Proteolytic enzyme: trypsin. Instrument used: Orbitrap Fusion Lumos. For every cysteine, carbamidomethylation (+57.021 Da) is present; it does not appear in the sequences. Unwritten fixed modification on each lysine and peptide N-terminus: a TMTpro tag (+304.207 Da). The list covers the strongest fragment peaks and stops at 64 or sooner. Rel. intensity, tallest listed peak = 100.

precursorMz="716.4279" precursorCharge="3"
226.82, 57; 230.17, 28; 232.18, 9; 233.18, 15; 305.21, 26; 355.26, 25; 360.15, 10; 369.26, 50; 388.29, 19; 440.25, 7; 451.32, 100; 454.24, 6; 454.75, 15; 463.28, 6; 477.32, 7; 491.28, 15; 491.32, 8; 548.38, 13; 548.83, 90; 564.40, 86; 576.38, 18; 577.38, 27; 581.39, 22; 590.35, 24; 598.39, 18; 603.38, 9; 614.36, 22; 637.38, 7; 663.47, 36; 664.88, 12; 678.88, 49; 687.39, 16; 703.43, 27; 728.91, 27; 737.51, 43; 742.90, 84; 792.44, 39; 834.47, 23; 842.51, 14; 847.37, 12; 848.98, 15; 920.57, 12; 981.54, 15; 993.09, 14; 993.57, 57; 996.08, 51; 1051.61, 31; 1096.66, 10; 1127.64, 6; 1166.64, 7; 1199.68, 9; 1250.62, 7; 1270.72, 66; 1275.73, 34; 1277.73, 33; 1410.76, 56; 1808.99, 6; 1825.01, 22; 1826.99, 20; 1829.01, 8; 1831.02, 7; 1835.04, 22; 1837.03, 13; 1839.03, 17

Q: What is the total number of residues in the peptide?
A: It contains 10 residues.

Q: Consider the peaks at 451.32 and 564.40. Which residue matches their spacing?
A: Gap 113.08: leucine or isoleucine (L/I), residue mass 113.08.

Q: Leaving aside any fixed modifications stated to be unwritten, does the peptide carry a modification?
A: The answer is no.

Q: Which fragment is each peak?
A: 451.32 y1 +K, 564.40 y2 +L, 663.47 y3 +V, 920.57 y5 +EQ, 1051.61 y6 +M, 1166.64 y7 +D, 1410.76 y9 +PF, 737.51 b1 +K, 369.26 b1++, 491.32 b3++ +PF, 1096.66 b4 +D, 548.83 b4++, 614.36 b5++ +M, 678.88 b6++ +E, 742.90 b7++ +Q, 792.44 b8++ +V, 848.98 b9++ +L, 360.15 int PFD, 305.21 intact tag

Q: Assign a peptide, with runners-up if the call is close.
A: KPFDMEQVLK
ID confidence: very high, 99%
Competing matches: nothing close

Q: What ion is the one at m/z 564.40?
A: m/z: 564.40 | Ion: y2 | Description: the last 2 residues (LK), charge 1+

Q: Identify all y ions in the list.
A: y1, y2, y3, y5, y6, y7 and y9.

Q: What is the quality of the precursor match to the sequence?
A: The calculated m/z equals 716.4287; accordingly, the error equals -1.1 ppm.

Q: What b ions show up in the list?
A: b1, b3, b4, b5, b6, b7, b8 and b9.